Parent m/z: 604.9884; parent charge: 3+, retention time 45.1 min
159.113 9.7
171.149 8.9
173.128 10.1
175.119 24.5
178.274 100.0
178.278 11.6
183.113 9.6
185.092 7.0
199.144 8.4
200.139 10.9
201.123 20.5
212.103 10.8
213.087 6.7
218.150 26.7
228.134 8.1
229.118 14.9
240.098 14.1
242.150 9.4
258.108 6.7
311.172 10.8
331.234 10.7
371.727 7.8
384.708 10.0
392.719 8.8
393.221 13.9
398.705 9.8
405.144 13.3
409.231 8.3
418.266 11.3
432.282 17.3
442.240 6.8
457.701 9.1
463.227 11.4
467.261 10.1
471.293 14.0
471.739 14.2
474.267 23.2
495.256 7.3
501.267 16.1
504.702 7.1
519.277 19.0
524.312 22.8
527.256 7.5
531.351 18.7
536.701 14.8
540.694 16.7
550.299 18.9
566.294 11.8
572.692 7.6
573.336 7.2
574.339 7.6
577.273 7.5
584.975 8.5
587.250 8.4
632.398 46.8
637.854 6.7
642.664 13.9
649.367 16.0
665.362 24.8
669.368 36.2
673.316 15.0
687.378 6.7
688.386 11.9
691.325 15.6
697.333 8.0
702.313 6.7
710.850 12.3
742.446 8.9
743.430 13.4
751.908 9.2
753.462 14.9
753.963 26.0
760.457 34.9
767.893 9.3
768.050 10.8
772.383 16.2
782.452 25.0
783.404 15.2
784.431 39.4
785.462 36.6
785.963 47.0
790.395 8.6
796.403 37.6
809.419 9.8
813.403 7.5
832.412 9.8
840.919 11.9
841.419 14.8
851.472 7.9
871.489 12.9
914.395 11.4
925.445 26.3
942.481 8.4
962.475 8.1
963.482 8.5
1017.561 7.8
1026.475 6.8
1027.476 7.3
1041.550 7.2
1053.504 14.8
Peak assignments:
218.150 → y2 +AK
331.234 → y3 +I
432.282 → y4 +T
531.351 → y5 +V
632.398 → y6 +T
760.457 → y7 +Q
1017.561 → y9 +EQ
550.299 → b5
649.367 → b6 +V
796.403 → b7 +M(ox)
398.705 → b7(2+)
925.445 → b8 +E
463.227 → b8(2+)
1053.504 → b9 +Q
527.256 → b9(2+)
200.139 → y2-18
201.123 → y2-17
742.446 → y7-18
743.430 → y7-17
371.727 → y7-18(2+)
871.489 → y8-17
405.144 → internal M(ox)EQ
Best match: VAIHEVM(ox)EQQTVTIAK
Reliability: 0.50
Other candidates: SVLHEVMEQQTISIAK, 0.20; something unlisted, 0.30
Measured neutral mass: 1811.943 Da

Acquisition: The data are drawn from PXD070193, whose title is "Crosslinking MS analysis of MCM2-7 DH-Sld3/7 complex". Sample source (organism): Saccharomyces cerevisiae. Experimental condition: run type: fraction series; material: purified MCM2-7 double hexamer-Sld3/Sld7 protein complex; treatment: BS3 crosslinking; dose: 5 mM BS3; extract: tryptic peptides, size exclusion enriched crosslinked peptides; fraction: SEC fraction 9. Proteins were proteolysed with trypsin. Which instrument? Orbitrap Fusion Lumos.